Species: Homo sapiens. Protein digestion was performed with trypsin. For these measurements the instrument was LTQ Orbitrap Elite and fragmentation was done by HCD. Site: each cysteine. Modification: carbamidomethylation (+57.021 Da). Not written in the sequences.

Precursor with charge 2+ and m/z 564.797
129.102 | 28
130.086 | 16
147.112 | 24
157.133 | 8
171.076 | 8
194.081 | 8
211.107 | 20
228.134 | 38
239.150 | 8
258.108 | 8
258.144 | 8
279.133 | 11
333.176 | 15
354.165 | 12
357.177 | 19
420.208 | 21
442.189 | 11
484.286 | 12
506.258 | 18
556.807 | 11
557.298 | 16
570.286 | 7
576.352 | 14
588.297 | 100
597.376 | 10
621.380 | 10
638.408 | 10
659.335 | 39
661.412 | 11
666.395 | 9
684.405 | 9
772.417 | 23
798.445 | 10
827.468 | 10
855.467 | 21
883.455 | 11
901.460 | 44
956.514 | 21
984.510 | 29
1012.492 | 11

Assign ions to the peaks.
129.102	y1-H2O
130.086	y1-NH3
147.112	y1
211.107	b2-NH3
228.134	b2
258.108	int QE
258.144	y2-H2O
333.176	y3
357.177	b3
420.208	y4
442.189	int PASGE
506.258	y10-H2O²⁺
570.286	y6-H2O
588.297	y6
659.335	y7
772.417	y8
883.455	y9-H2O
901.460	y9
1012.492	y10-NH3

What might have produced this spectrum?
VQELAPASGEK [very strong, 99%]

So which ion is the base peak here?
m/z 588.297 is assigned as y6, that is, the last 6 residues (PASGEK), charge 1+.

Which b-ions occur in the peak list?
b2 and b3.